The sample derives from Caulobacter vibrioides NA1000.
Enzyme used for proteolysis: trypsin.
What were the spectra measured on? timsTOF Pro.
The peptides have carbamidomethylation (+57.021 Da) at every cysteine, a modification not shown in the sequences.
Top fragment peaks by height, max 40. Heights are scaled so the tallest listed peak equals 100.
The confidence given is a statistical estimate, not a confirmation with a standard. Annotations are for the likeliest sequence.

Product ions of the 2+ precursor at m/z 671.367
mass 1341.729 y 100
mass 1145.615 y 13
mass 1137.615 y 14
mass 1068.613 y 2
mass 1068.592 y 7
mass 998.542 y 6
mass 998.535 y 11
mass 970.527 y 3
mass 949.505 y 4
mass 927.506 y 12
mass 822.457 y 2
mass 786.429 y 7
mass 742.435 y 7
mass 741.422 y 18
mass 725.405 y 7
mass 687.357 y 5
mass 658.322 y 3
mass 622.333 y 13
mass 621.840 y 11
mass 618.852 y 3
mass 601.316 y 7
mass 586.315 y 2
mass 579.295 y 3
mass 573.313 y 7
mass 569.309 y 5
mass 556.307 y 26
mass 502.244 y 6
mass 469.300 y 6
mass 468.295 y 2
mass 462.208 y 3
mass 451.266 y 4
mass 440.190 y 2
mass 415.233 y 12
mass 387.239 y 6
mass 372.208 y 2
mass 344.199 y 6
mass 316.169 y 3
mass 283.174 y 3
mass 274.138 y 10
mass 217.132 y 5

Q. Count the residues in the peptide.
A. Its length is 13 residues.

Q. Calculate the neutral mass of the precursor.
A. First m/z − 1.00728, then × 2: 1340.719 Da.

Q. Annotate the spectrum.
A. y3 (274.138); b3 (344.199); a4 (387.239); b4 (415.233); internal-PGKPA (451.266); internal-PFAW (502.244); y6 (556.307); y11²⁺ (573.313); b5 (601.316); b12²⁺ (618.852); y12²⁺ (621.840); b6 (658.322); internal-PFAWGK (687.357); y8 (741.422); b7 (786.429); y9 (927.506); y10 (998.542); b10 (1068.592); y11 (1145.615); prec (1341.729)

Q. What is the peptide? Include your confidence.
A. VPFAWGKPGKPAS (99%)

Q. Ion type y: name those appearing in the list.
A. y3, y6, y8, y9, y10, y11 and y12.

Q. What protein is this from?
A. Periplasmic protein (CCNA_03156, A0A0H3CCI1), residues 144 to 156.

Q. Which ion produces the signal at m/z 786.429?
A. m/z 786.429 is assigned as b7, that is, the first 7 residues (VPFAWGK), charge 1+.